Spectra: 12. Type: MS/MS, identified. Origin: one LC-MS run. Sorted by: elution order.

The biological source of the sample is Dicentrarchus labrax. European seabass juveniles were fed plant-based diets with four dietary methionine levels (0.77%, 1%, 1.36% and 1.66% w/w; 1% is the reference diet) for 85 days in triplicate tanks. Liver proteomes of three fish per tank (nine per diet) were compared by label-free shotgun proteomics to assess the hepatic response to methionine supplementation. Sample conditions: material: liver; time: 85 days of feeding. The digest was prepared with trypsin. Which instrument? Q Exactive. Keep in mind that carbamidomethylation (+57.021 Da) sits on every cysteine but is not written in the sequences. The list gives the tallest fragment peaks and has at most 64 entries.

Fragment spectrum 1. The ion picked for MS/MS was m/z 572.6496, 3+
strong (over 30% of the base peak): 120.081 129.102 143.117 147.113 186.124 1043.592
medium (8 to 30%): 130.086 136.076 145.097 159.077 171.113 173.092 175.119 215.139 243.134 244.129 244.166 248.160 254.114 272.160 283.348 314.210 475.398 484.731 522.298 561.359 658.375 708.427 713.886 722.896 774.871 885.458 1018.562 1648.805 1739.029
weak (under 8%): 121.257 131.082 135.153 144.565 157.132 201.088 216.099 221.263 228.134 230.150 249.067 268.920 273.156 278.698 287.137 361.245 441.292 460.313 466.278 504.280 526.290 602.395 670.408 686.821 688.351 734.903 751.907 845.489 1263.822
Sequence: TGIESGKPTHFTVLTK (near certain, 99%)
Matched intensity: 51%
Stretches of unproven order: T1-G2, S5-K7, P8-T9
Interpreted peaks: 129.10 y1-H2O+ | 147.11 y1+ | 120.08 imm. F | 1043.59 y9+ | 159.08 b2+ | 248.16 y2+ | 244.17 a3+ | 130.09 y1-NH3+ | 272.16 b3+ | 708.43 y6+ | 561.36 y5+ | 658.38 y12++ | 522.30 y9++ | 722.90 y13++ | 713.89 y13-H2O++ | 314.21 internal TVL | 273.16 internal SGK | 460.31 y4+ | 845.49 y7+ | 230.15 y2-H2O+ | 131.08 a2+ | 361.25 y3+

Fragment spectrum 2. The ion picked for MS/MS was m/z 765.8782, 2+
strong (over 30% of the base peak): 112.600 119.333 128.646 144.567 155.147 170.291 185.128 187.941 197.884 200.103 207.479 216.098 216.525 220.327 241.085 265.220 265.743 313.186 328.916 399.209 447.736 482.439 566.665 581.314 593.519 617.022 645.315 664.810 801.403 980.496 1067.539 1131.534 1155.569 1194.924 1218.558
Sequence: LAQSSGWGVM(ox)VSHR (very likely, 90%)
Matched intensity: 38%
Stretches of unproven order: L1-A2, S5-W7, G8-V9, M10-V11, S12-R14
Interpreted peaks: 801.40 y7+ | 581.31 y5-CH4SO+ | 399.21 y3+ | 185.13 b2+ | 1218.56 y11+ | 664.81 y12-H2O++ | 1131.53 y10+ | 645.32 y5+ | 1067.54 y10-CH4SO+ | 313.19 b3+

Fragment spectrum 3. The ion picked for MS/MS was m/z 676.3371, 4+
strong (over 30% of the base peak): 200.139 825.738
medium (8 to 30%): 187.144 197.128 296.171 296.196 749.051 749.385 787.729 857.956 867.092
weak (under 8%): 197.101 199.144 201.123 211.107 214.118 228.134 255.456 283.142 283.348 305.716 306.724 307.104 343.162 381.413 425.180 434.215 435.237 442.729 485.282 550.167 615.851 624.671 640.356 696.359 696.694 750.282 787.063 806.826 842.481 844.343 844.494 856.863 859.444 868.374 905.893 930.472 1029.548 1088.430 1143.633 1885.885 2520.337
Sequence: NIDDGTTDRPYSHALVAGIDRYPR (very likely, 90%)
Matched intensity: 55%
Protein's organism: Dicentrarchus labrax
Stretches of unproven order: N1-I2, G5-T6, T7-R9, P10-H13, A14-D20, Y22-R24
Interpreted peaks: 200.14 a2+ | 825.74 y22+++ | 296.17 y4++ | 749.39 y20+++ M+1 | 857.96 y15++ | 749.05 y20+++ | 228.13 b2+ | 859.44 y7-NH3+ | 615.85 y11++ | 211.11 b2-NH3+ | 696.69 y18+++ M+1 | 1029.55 y9-NH3+ | 930.47 y8-NH3+ | 435.24 y3+ | 343.16 b3+ | 696.36 y18+++

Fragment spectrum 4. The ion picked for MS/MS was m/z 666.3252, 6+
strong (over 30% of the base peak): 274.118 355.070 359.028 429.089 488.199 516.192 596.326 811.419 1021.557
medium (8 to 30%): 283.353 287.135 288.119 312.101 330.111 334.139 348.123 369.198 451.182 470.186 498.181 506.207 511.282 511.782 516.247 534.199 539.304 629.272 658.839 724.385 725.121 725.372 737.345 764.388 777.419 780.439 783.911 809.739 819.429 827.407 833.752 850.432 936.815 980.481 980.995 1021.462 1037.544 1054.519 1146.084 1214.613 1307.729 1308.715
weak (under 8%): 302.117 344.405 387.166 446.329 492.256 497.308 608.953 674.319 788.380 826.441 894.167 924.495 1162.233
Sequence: EMSWIADTYANTIAHTDINAHACVTGKPISQGGIHGR (very likely, 90%)
Matched intensity: 43%
Protein's organism: Dicentrarchus labrax
Stretches of unproven order: E1-S3, I5-I18, N19-H21, C23-V24, T25-K27, G33-I34, H35-R37
Interpreted peaks: 1021.56 y10+ | 811.42 y8+ | 516.19 b4-H2O+ | 596.33 y6+ | 819.43 y16++ | 783.91 y15++ | 724.39 y7+ | 330.11 b3-H2O+ | 539.30 y5+ | 288.12 internal ADT | 287.14 internal ANT | 534.20 b4+ | 511.78 y10++ M+1 | 511.28 y10++ | 369.20 y3+ | 1307.73 y13+ | 980.48 y19++ | 629.27 b5-H2O+ | 451.18 internal ADTY | 348.12 b3+ | 506.21 a4+ | 924.50 y9+

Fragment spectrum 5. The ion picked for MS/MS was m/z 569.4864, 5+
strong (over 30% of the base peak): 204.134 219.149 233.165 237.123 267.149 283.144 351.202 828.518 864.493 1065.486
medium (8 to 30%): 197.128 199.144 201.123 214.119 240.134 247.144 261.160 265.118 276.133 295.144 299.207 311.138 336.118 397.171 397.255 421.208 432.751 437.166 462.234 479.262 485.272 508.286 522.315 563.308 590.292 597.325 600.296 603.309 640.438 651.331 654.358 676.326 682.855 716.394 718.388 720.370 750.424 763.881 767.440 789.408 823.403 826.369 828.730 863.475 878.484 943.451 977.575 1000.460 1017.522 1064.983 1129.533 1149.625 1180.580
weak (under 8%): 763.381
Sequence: IFVGGIKEDTEESHLRDYFQQFGK (very likely, 90%)
Matched intensity: 29%
Protein's organism: Dicentrarchus labrax
Stretches of unproven order: I1-F2, G4-K7, D9-E12, S13-H14, L15-Q20, G23-K24
Interpreted peaks: 233.17 a2+ | 204.13 y2+ | 351.20 y3+ | 1065.49 y17++ M+1 | 261.16 b2+ | 828.73 y21+++ | 1064.98 y17++ | 299.21 internal GIK | 763.88 y12++ M+1 | 462.23 y4-NH3+ | 240.13 y4++ | 651.33 y10++ | 214.12 internal VGG | 1000.46 y16++ | 590.29 y5-NH3+ | 479.26 y4+ | 763.38 y12++
Probable co-eluting peptide: FFTYGDLPLEQHLK, charge 3, m/z 569.96; its peaks: 295.14 b2+ | 397.26 y3+ | 654.36 y5+ | 767.44 y6+ | 864.49 y7+ | 977.58 y8+ | 1149.63 y10+

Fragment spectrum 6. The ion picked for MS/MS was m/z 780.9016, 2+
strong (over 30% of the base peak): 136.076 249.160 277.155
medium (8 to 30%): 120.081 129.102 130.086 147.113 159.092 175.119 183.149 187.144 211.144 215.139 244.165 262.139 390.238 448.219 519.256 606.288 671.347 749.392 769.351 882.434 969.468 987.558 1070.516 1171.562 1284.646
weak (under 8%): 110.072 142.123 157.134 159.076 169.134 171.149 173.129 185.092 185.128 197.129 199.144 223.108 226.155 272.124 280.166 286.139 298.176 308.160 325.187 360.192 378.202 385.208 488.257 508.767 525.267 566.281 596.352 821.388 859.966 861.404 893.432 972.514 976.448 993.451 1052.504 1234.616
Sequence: LYLTTSLYSAWDK (near certain, 99%)
Matched intensity: 69%
Protein's organism: Dicentrarchus labrax
Stretches of unproven order: L1-Y2
Interpreted peaks: 249.16 a2+ | 136.08 imm. Y | 277.16 b2+ | 1171.56 y10+ | 1070.52 y9+ | 769.35 y6+ | 448.22 y3+ | 606.29 y5+ | 969.47 y8+ | 147.11 y1+ | 129.10 y1-H2O+ | 1284.65 y11+ | 215.14 internal LT | 262.14 y2+ | 882.43 y7+ | 187.14 internal LT-CO | 519.26 y4+ | 159.09 imm. W | 390.24 b3+ | 130.09 y1-NH3+ | 360.19 internal YLT-H2O | 197.13 internal LT-H2O | 378.20 internal YLT | 159.08 internal SA | 1052.50 y9-H2O+

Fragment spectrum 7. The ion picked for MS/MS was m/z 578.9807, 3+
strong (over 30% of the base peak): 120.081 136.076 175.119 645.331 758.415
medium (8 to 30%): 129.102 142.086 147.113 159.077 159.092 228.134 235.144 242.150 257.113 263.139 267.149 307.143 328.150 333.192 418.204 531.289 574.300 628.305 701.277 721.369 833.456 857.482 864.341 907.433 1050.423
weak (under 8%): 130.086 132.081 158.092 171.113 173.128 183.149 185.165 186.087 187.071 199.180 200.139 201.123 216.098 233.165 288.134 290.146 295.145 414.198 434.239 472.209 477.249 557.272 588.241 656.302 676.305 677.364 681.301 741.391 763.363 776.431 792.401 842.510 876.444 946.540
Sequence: SQFGANAILGVSLAVCK (near certain, 99%)
Matched intensity: 25%
Stretches of unproven order: S1-Q2, F3-A7, S12-L13, A14-V15
Interpreted peaks: 120.08 imm. F | 833.46 y8+ | 129.10 y1-H2O+ | 307.14 y2+ | 147.11 y1+ | 946.54 y9+ | 676.31 b7+ | 477.25 y4+ | 677.36 y6+ | 130.09 y1-NH3+ | 216.10 b2+ | 588.24 b6-NH3+ | 776.43 y7+

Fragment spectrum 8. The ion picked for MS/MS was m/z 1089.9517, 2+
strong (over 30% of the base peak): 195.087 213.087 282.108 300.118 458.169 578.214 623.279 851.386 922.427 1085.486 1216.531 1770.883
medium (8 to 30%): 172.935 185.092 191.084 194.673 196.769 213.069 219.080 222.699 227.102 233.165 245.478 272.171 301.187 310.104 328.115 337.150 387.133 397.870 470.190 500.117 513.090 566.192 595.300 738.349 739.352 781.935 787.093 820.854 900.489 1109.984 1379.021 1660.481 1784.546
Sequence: GHLDAELDAYMAQADPDSME (very likely, 90%)
Matched intensity: 38%
Protein's organism: Dicentrarchus labrax
Stretches of unproven order: G1-H2, L3-E6, L7-D8, A12-D15, P16-E20
Interpreted peaks: 578.21 y5+ | 300.12 internal PDS | 1085.49 b10+ | 922.43 b9+ | 851.39 b8+ | 623.28 b6+ | 1216.53 b11+ | 282.11 internal PDS-H2O | 195.09 b2+ | 328.12 internal DPD

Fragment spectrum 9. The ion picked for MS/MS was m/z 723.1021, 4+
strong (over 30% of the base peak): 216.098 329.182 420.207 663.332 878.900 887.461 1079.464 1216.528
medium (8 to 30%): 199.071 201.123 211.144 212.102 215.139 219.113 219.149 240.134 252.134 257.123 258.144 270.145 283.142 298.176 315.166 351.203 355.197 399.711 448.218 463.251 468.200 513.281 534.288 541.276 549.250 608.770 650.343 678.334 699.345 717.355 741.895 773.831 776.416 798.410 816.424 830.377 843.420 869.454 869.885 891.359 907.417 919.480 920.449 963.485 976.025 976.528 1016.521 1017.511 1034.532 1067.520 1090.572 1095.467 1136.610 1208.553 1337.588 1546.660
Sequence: IGYNPATVAFVPISGWHGDNMLEGSEK (very likely, 90%); IGYNPATVAFVPISGWHGDNMLEASDK (long shot, 10%)
Matched intensity: 54%
Protein's organism: Dicentrarchus labrax
Stretches of unproven order: I1-N4, P5-T7, S14-W16, G18-D19, N20-L22, G24-K27
Interpreted peaks (first sequence): 878.90 y16++ | 1079.46 y10+ | 887.46 b9+ | 1216.53 y11+ | 420.21 y4+ | 773.83 y14++ | 869.45 b9-H2O+ | 699.35 b7-H2O+ | 1034.53 b10+ | 211.14 internal PI | 448.22 b4+ | 549.25 y5+ | 258.14 y2-H2O+ | 798.41 b8-H2O+ | 816.42 b8+ | 1546.66 y14+ | 201.12 internal TV | 1016.52 b10-H2O+ | 678.33 internal PISGWH | 252.13 internal PAT-H2O | 219.11 internal AF | 355.20 internal PISG | 907.42 y8+ | 608.77 y11++ | 468.20 internal SGWH | 541.28 internal PISGW | 717.36 b7+ | 830.38 y15++ | 270.15 internal PAT | 283.14 internal NPA | 1017.51 b10-NH3+ | 212.10 internal NP | 298.18 internal PIS

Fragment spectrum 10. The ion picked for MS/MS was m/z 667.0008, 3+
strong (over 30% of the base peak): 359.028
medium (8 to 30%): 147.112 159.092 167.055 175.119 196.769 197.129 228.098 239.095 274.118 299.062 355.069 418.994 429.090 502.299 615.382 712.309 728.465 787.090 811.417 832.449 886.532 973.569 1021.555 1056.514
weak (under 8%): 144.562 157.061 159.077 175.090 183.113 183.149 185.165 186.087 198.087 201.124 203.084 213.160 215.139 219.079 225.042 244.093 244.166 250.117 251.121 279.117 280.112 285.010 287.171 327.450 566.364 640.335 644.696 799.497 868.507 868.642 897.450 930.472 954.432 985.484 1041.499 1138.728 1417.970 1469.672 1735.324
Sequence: CFSFGIGEGASSALINGLAK (very likely, 90%)
Matched intensity: 17%
Stretches of unproven order: C1-I6, G7-A10, N16-A19
Interpreted peaks: 615.38 y6+ | 728.47 y7+ | 973.57 y10+ | 147.11 y1+ | 886.53 y9+ | 712.31 b6+ | 502.30 y5+ | 799.50 y8+ | 201.12 y2-NH3+ | 280.11 a2+

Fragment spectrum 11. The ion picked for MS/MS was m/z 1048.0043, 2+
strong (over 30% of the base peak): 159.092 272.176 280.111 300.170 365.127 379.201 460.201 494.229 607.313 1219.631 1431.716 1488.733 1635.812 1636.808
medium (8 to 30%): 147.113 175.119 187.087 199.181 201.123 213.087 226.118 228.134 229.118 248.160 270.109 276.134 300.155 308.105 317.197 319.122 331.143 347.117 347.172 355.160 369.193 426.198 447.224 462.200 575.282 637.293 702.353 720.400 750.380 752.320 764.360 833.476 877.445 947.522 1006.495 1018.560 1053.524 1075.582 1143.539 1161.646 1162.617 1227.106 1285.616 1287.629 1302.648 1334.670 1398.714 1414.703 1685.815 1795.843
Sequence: IWCFGPDGSGANLLIDMTK (near certain, 99%)
Matched intensity: 71%
Protein's organism: Dicentrarchus labrax
Stretches of unproven order: I1-W2
Interpreted peaks: 300.17 b2+ | 1488.73 y15+ | 494.23 y4+ | 460.20 b3+ | 1431.72 y14+ | 280.11 internal CF-CO | 365.13 internal CFG | 272.18 a2+ | 1219.63 y12+ | 1636.81 y16+ M+1 | 159.09 imm. W | 607.31 y5+ | 1635.81 y16+ | 379.20 y3+ | 720.40 y6+ | 248.16 y2+ | 147.11 y1+ | 347.12 internal WC | 229.12 internal ID | 947.52 y8+ | 1334.67 y13+ | 1018.56 y9+ | 1075.58 y10+ | 1795.84 y17+ | 1162.62 y11+ | 308.11 internal CF | 833.48 y7+ | 270.11 internal GPD | 213.09 internal PD | 319.12 internal WC-CO | 1414.70 y14-NH3+ | 201.12 internal ID-CO | 228.13 internal NL

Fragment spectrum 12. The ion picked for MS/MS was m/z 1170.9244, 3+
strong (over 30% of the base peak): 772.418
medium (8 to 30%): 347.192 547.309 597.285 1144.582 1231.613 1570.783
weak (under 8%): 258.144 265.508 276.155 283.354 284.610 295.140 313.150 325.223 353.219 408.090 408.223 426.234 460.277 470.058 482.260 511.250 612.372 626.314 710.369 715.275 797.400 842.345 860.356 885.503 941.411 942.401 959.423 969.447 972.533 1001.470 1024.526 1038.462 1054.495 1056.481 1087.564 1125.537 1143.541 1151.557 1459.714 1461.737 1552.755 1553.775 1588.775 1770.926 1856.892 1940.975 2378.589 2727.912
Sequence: EATNLCNGVLASLNLPAALEDLSGDSIPQSIAEK (very likely, 90%)
Matched intensity: 78%
Protein's organism: Dicentrarchus labrax
Stretches of unproven order: E1-G8, L10-A11, S12-L15, P16-L19, D21-L22, P28-Q29, E33-K34
Interpreted peaks: 772.42 y7+ | 347.19 y3+ | 1144.58 y11+ | 597.29 internal PAALED | 1231.61 y12+ | 547.31 y5+ | 1570.78 b15+ | 942.40 b9-NH3+ | 959.42 b9+ | 313.15 internal PQS | 460.28 y4+ | 295.14 internal PQS-H2O | 482.26 internal PAALE | 626.31 internal PQSIAE | 885.50 y8+ | 511.25 b5-H2O+ | 972.53 y9+ | 353.22 internal LPAA | 1087.56 y10+ | 426.23 internal SIPQ | 1054.50 b10-H2O+ | 941.41 b9-H2O+ | 842.35 b8-H2O+ | 1940.98 y19+ | 1143.54 b11+ | 258.14 y2-H2O+ | 1459.71 y14+ | 1588.78 y15+ | 1125.54 b11-H2O+ | 860.36 b8+ | 276.16 y2+